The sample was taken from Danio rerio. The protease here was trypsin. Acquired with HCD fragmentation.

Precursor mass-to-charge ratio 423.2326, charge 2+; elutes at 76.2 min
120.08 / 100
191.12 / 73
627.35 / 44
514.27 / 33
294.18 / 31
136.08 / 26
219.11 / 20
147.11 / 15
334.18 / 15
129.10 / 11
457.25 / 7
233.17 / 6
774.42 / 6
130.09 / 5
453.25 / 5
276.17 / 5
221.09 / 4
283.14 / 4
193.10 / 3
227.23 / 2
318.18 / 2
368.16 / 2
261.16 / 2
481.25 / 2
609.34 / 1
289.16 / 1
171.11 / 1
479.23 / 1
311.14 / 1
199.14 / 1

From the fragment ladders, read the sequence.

Charge 2+ and m/z 423.2326 put the neutral mass of the precursor at 844.451 Da.

Start at 19.018 (water plus a proton) and follow the y series from the C-terminus:
y1 147.11: +128.09 = K
y2 294.18: +147.07 = F
y3 457.25: +163.07 = Y
y4 514.27: +57.02 = G
y5 627.35: +113.08 = L/I
y6 774.42: +147.07 = F
What remains between the final y ion and the whole peptide (MH+)? 71.04 = A

Assigned peptide AFLGYFK, theoretical mass 844.448 Da. The ladders do not distinguish L from I.

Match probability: 99%
Peak labels: 120.08 = imm(F); 129.10 = y1-18; 130.09 = y1-17; 136.08 = imm(Y); 147.11 = y1; 171.11 = int(LG); 191.12 = a2; 193.10 = int(GY-28); 219.11 = b2; 221.09 = int(GY); 233.17 = int(FL-28); 261.16 = int(FL); 276.17 = y2-18; 283.14 = int(YF-28); 294.18 = y2; 311.14 = int(YF); 318.18 = int(FLG); 334.18 = int(LGY); 368.16 = int(GYF); 457.25 = y3; 481.25 = int(FLGY); 514.27 = y4; 627.35 = y5; 774.42 = y6